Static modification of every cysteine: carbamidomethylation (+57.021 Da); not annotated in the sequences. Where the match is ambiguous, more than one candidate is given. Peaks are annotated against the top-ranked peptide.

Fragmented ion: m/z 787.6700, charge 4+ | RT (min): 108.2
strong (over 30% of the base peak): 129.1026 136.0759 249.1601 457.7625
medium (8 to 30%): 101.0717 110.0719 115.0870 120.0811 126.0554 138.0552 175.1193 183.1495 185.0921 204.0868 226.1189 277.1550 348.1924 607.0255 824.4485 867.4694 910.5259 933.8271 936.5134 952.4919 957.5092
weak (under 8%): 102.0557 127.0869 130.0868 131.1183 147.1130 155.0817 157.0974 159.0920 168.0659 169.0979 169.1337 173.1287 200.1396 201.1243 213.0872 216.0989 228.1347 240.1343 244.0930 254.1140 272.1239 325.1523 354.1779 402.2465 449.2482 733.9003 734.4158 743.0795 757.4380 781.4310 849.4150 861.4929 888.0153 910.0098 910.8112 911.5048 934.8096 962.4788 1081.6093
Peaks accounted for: 175.1193 is y1 +R | 402.2465 is y3 +LN | 457.7625 is y7(2+) | 743.0795 is y18(3+) | 933.8271 is y23(3+) | 957.5092 is y24(3+) +A | 277.1550 is b2 +YL | 348.1924 is b3 +A | 449.2482 is y7-17(2+) | 249.1601 is a2 | 254.1140 is internal AAE-18 | 272.1239 is internal AAE | 101.0717 is immonium Q | 102.0557 is immonium E | 136.0759 is immonium Y
Peptide: YLAAEEKDTVKTERQELLDIRNELNR with an M+1 precursor (confidence 90%)
Formula: C134H224N40O47
Share of listed intensity explained: 42%
Backbone bonds with an ion: 6 of 25
Protein: Centrosomal protein of 120 kDa (CEP120, Q8N960)
Protein positions: 884-909
Neutral mass: 3146.651 Da (M+1 peak)
Stretches of unproven order: Y1-L2, A4-D8, T9-D19, I20-E23, L24-N25

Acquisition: The sample originates from Homo sapiens. Sample conditions: material: peripheral blood mononuclear cells; treatment: inflammatory stimulation; extract: nuclear proteins; method: Q Exactive LC-MS/MS. Enzymatic digestion was performed using trypsin. Peptide fragmentation: HCD.